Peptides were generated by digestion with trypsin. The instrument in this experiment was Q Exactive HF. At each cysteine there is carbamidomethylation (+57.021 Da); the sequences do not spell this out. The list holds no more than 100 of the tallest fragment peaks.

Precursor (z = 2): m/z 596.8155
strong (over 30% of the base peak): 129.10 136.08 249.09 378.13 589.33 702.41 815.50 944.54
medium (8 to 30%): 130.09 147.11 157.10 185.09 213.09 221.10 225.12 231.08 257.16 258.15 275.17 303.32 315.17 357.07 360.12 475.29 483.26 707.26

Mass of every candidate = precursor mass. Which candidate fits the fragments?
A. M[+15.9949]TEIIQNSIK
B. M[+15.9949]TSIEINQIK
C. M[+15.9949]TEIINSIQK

Choice C, M[+15.9949]TEIINSIQK.

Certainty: almost certain
Fragment assignments:
702.41  y6
249.09  b2
815.50  y7
129.10  y1-H2O
589.33  y5
378.13  b3
944.54  y8
475.29  y4
275.17  y2
258.15  y2-NH3
257.16  y2-H2O
360.12  b3-H2O
147.11  y1
185.09  b2-CH4SO
130.09  y1-NH3
221.10  a2
231.08  b2-H2O
315.17  INS internal